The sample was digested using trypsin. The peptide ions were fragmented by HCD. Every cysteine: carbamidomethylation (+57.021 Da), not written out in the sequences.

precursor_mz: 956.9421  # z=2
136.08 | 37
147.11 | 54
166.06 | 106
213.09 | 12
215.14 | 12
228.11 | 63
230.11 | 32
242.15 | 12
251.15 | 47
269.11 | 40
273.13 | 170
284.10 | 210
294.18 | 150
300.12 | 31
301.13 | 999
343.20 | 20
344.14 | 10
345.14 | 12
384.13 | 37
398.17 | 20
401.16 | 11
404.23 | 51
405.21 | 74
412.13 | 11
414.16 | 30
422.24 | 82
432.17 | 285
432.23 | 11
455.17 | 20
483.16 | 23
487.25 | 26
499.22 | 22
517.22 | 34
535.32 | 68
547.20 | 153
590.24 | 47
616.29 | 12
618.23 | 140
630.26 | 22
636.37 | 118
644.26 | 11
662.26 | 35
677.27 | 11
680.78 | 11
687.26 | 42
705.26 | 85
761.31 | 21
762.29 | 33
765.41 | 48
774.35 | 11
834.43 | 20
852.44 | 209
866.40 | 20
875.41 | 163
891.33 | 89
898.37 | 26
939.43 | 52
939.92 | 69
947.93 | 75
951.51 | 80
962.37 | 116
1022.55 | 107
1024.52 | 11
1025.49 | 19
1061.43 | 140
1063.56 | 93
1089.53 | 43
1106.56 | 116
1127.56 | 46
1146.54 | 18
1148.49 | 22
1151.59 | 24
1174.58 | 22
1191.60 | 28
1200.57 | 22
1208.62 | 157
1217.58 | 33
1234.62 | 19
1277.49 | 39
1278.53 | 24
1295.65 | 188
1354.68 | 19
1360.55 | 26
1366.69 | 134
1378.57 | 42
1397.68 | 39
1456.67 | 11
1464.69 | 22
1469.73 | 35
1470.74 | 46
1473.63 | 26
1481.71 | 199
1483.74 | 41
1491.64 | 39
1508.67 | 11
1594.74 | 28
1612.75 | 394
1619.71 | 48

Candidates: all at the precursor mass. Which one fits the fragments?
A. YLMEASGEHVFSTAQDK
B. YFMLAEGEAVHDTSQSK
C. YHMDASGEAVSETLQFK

C, peptide YHMDASGEAVSETLQFK. Series b and y, matched ions: 2 for A, 2 for B and 27 for C.

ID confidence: very high, 99%
Peak labels:
147.11  y_1+ +K
294.18  y_2+ +F
422.24  y_3+ +Q
535.32  y_4+ +L
636.37  y_5+ +T
765.41  y_6+ +E
852.44  y_7+ +S
951.51  y_8+ +V
1022.55  y_9+ +A
1151.59  y_10+ +E
1208.62  y_11+ +G
1295.65  y_12+ +S
1366.69  y_13+ +A
1481.71  y_14+ +D
1612.75  y_15+ +M
875.41  y_16++ +H
301.13  b_2+ +YH
432.17  b_3+ +M
547.20  b_4+ +D
618.23  b_5+ +A
705.26  b_6+ +S
762.29  b_7+ +G
891.33  b_8+ +E
962.37  b_9+ +A
1061.43  b_10+ +V
1491.64  b_14+
1619.71  b_15+ +Q
404.23  y_3-H2O+
405.21  y_3-NH3+
1191.60  y_11-NH3+
1464.69  y_14-NH3+
1594.74  y_15-H2O+
866.40  y_16-H2O++
414.16  b_3-H2O+
687.26  b_6-H2O+
1360.55  b_13-H2O+
680.78  b_13-H2O++
1473.63  b_14-H2O+
273.13  a_2+
590.24  a_5+
677.27  a_6+
947.93  precursor-H2O++
215.14  int(TL)
242.15  int(LQ)
269.11  int(HM)
343.20  int(TLQ)
345.14  int(ASGE)
384.13  int(HMD)
455.17  int(HMDA)
136.08  Imm-Y